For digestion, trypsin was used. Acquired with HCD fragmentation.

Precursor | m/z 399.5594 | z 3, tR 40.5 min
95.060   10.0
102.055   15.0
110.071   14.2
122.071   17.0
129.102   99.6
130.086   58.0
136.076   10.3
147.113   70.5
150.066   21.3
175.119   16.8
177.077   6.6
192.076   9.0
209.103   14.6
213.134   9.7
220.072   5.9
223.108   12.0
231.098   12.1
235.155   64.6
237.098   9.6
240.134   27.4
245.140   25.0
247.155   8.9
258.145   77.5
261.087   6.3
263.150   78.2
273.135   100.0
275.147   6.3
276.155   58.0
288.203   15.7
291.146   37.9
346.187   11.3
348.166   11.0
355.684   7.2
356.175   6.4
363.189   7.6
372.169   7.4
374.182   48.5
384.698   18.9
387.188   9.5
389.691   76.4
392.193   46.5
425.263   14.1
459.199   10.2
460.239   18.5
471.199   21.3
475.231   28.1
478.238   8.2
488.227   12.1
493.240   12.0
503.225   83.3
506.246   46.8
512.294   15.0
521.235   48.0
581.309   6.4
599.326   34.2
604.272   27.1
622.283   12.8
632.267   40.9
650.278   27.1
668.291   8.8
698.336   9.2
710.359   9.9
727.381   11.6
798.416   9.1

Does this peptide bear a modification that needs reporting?
None to report.

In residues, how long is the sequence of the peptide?
The peptide has 11 residues.

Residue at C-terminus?
K, lysine.

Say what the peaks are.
{"147.113": "y1 +K", "276.155": "y2 +E", "363.189": "y3 +S", "460.239": "y4 +P", "209.103": "b2 +AH", "129.102": "y1-H2O", "130.086": "y1-NH3", "258.145": "y2-H2O", "478.238": "b5-H2O", "102.055": "E immonium", "110.071": "H immonium"}

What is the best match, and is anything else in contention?
AHSVTIKPSEK (confident)

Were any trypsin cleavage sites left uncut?
It has none.

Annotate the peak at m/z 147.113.
The peak at m/z 147.113 comes from y1, that is, the last residue (K), charge 1+.